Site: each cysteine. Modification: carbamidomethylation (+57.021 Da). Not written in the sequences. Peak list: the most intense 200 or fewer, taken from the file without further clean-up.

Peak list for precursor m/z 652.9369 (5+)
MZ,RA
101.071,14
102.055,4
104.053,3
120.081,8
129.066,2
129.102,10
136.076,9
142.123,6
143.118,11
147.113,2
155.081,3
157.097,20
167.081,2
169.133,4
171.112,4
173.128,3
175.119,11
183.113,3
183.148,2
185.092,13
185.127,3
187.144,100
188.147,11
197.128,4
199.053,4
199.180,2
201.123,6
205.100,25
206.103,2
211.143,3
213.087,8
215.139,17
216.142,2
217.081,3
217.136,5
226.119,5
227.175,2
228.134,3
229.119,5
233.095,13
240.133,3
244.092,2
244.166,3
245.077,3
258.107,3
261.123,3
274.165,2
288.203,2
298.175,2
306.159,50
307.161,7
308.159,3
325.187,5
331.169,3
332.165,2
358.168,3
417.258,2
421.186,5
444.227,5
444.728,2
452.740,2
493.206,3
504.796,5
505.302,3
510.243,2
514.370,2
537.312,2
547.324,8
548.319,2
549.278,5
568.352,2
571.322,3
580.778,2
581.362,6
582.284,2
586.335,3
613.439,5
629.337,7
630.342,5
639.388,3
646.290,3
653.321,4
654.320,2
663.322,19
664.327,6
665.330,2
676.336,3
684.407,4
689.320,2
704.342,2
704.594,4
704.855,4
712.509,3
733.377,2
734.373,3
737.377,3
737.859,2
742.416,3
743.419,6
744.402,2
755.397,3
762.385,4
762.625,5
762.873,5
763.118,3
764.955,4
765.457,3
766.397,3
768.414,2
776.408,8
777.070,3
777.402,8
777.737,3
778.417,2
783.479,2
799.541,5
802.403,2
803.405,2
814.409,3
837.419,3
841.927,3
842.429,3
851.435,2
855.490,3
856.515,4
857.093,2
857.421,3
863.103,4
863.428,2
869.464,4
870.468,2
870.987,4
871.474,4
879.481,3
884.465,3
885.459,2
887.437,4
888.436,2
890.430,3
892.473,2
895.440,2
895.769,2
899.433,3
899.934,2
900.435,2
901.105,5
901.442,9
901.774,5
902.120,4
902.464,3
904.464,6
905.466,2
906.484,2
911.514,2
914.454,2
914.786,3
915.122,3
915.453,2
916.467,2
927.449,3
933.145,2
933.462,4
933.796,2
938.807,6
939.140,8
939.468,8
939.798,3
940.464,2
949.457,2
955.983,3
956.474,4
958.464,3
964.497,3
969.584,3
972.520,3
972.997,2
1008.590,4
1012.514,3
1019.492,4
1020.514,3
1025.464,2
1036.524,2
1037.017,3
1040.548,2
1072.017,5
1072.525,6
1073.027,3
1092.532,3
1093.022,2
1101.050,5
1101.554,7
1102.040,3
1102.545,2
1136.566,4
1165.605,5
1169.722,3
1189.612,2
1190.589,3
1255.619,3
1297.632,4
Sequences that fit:
1) TITMLDEQKEQLNRIEEGLDQINKDMR [90%]
Modifications: none; Precursor mass error: +9.3 ppm; Intensity explained: 39%; Source protein: Synaptosomal-associated protein 23 (SNAP23, O00161); Observed mass: 3259.648 Da
Fragment annotation: 187.14 -> a2, 306.16 -> y2, 663.32 -> y5, 215.14 -> b2, 101.07 -> Q immonium, 188.15 -> a2 isotope, 175.12 -> y1, 901.44 -> y22+++ isotope, 939.47 -> y23+++ 2nd isotope, 939.14 -> y23+++ isotope, 776.41 -> y6, 307.16 -> y2 isotope, 1101.55 -> y18++ isotope, 904.46 -> y7, 664.33 -> y5 isotope, 938.81 -> y23+++, 444.23 -> y7-NH3++, 1101.05 -> y18++, 901.11 -> y22+++, 901.77 -> y22+++ 2nd isotope, 549.28 -> y4, 421.19 -> y3, 197.13 -> b2-H2O, 1019.49 -> y8, 887.44 -> y7-NH3, 102.06 -> E immonium, 1092.53 -> y18-NH3++, 104.05 -> M immonium, 939.80 -> y23+++ 3rd isotope, 842.43 -> b14-H2O++ isotope, 646.29 -> y5-NH3, 841.93 -> b14-H2O++, 1037.02 -> b17++ isotope, 777.07 -> y19+++, 734.37 -> y18+++, 452.74 -> y7++, 665.33 -> y5 2nd isotope, 888.44 -> y7-NH3 isotope, 905.47 -> y7 isotope, 216.14 -> b2 isotope, 332.17 -> y5++, 298.18 -> b3-H2O, 444.73 -> y7-NH3++ isotope, 1036.52 -> b17++

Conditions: Organism: Homo sapiens. The sample: material: breast tumour tissue (FFPE) spiked with super-SILAC mix. Enzyme used for proteolysis: trypsin. Note that fragmentation was by HCD.